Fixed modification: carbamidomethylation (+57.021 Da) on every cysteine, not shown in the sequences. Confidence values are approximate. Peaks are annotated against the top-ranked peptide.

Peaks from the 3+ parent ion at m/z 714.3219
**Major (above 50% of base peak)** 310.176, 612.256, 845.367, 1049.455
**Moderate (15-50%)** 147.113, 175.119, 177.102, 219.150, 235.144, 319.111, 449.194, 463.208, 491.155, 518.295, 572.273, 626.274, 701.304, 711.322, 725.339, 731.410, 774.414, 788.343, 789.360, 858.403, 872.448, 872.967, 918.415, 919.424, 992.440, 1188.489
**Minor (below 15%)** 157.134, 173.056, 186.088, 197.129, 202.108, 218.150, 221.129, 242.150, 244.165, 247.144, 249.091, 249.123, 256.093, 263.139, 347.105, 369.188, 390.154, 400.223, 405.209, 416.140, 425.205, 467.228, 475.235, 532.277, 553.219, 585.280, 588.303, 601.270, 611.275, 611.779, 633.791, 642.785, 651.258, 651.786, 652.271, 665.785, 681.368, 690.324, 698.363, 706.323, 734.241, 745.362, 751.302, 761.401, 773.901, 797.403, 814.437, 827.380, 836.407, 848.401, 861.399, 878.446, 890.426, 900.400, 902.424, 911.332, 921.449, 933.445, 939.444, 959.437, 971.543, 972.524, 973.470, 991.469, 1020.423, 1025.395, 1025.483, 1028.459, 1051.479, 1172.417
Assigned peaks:
* 147.113 = y1 +K
* 218.150 = y2 +A
* 751.302 = y7
* 911.332 = y8 +C
* 1025.395 = y9 +N
* 1172.417 = y10 +M[Oxidation]
* 249.091 = b2 +M[Oxidation]T
* 532.277 = b5 +LGL
Peptide call: M[Oxidation]TLGLPVAAVM[Oxidation]NCCDNSGAK (confidence 0.90)
Mods: oxidation on M1 and oxidation on M11 | Precursor error: +0.8 ppm | Taxon: Ectocarpus siliculosus | Order not fixed by the main ion series: M1-T2, L3-L5, P6-V10, C14-G18

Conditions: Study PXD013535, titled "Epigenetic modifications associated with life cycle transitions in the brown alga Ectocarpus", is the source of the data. This sample is of Ectocarpus siliculosus origin. Peptides were produced with trypsin as the protease. Mass spectrometer: Q Exactive HF-X. Fragmentation method: HCD.